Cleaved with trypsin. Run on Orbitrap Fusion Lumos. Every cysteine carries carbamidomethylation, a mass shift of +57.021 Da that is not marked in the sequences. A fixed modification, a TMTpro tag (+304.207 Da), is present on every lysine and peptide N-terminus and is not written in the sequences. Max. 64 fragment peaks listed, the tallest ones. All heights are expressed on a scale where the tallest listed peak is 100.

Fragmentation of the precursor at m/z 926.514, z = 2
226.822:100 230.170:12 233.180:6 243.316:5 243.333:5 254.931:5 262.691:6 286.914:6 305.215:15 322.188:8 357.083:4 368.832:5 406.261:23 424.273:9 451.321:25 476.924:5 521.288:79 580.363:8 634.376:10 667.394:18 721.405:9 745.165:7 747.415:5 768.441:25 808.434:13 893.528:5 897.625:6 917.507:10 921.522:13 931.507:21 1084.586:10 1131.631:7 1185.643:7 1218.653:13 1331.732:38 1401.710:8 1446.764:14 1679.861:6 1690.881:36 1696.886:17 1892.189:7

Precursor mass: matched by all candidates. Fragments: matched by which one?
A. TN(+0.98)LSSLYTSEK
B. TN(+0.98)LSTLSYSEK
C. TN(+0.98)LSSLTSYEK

A - TN(+0.98)LSSLYTSEK. Per candidate, the matched b and y ions number 18 for A, 14 for B and 14 for C.

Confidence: confident
Fragment matches: 521.288 = b2, 1331.732 = y9, 451.321 = y1, 768.441 = y4, 406.261 = b1, 931.507 = y5, 667.394 = y3, 305.215 = intact tag, 1446.764 = y10, 921.522 = b6, 808.434 = b5, 1218.653 = y8, 634.376 = b3, 1084.586 = b7, 917.507 = precursor-18^2, 721.405 = b4, 1401.710 = b10, 580.363 = y2, 1131.631 = y7, 1185.643 = b8, 893.528 = a6